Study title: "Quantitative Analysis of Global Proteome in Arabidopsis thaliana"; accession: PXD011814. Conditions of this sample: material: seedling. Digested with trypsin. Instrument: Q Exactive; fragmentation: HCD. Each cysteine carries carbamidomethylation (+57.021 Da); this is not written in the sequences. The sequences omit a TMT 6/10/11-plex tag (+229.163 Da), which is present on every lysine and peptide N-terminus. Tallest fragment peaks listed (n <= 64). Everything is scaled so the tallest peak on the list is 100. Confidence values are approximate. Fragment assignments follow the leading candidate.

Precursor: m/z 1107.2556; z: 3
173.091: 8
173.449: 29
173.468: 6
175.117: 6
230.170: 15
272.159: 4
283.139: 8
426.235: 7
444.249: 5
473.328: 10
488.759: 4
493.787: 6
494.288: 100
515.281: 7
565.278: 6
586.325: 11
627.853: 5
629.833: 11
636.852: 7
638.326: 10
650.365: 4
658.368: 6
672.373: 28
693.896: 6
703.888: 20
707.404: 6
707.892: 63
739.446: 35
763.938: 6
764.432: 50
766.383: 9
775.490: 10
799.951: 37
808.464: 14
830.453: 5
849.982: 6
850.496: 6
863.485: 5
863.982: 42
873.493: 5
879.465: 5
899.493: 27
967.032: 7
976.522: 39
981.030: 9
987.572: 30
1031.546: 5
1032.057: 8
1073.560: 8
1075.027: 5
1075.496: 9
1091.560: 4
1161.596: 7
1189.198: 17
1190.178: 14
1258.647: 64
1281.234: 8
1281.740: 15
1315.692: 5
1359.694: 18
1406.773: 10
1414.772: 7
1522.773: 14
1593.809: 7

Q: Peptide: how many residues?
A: Length: 28 residues.

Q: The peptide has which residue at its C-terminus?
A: Residue: arginine (R).

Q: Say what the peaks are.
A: 173.09 is int TA, 175.12 is y1, 230.17 is whole tag, 283.14 is int PGQ, 488.76 is y9^2+, 494.29 is b5^2+, 586.33 is b7^2+, 627.85 is b8-H2O^2+, 629.83 is y12^2+, 636.85 is b8^2+, 638.33 is y6, 672.37 is b9^2+, 707.89 is b10^2+, 764.43 is b11^2+, 766.38 is y7, 775.49 is b3, 799.95 is b12^2+, 863.98 is b13^2+, 879.47 is y8, 899.49 is b14^2+, 976.52 is y9, 981.03 is b15^2+, 987.57 is b5, 1031.55 is b16^2+, 1032.06 is b16^2+ iso1, 1161.60 is y11, 1258.65 is y12, 1359.69 is y13, 1414.77 is b10, 1522.77 is y14, 1593.81 is y15

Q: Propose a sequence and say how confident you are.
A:
  MGKPDPSTAALAQAYTPGQPIQGYGVSR: near certain, 99%

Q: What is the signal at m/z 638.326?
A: The peak at m/z 638.326 belongs to y6, i.e. the last 6 residues (GYGVSR), charge 1+.

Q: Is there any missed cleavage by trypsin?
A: The peptide contains none.

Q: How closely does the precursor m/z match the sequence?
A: The m/z should be 1107.2552 in theory, so the error is +0.4 ppm.

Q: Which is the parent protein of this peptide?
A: NADPH-dependent oxidoreductase 2-alkenal reductase (AER, Q39172), residues 58 to 85 (not unique: other genes encoding it, 1).